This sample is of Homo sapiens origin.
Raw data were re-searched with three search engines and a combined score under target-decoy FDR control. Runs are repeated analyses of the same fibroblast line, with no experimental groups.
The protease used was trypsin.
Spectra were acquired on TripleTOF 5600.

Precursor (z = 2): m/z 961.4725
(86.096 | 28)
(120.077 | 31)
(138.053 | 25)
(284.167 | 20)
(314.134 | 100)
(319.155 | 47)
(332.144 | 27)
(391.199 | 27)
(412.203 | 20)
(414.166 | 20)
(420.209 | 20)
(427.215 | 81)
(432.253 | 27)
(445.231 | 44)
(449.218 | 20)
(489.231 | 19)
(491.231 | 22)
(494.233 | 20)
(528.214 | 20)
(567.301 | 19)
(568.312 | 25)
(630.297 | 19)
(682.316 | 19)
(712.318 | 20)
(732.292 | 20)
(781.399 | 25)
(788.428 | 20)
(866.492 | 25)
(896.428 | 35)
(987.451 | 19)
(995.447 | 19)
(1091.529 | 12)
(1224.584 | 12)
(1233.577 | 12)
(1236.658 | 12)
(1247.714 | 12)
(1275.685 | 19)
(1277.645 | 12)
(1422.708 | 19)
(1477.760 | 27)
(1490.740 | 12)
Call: [Acetyl]-STTLLSAFYDVDFLC[Carbamidomethyl]K (confidence 90%)
Molecular formula: C88H132N18O28S | Calculated mass: 1920.9179 Da | Precursor mass error: +6.5 ppm | Matched intensity: 38% | Backbone bonds with an ion: 6 of 15 | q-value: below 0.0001 | Source protein: mRNA decay activator protein ZFP36L2 (ZFP36L2, P47974) | Species: Homo sapiens | Measured neutral mass: 1920.930 Da | Order not shown by the fragments: S1-T3, L5-Y9, F13-K16
Ion assignments: 567.30 y4+; 682.32 y5+; 781.40 y6+; 896.43 y7+; 332.14 b3+; 445.23 b4+; 630.30 y10-H2O++; 314.13 b3-H2O+; 427.22 b4-H2O+; 86.10 imm L/I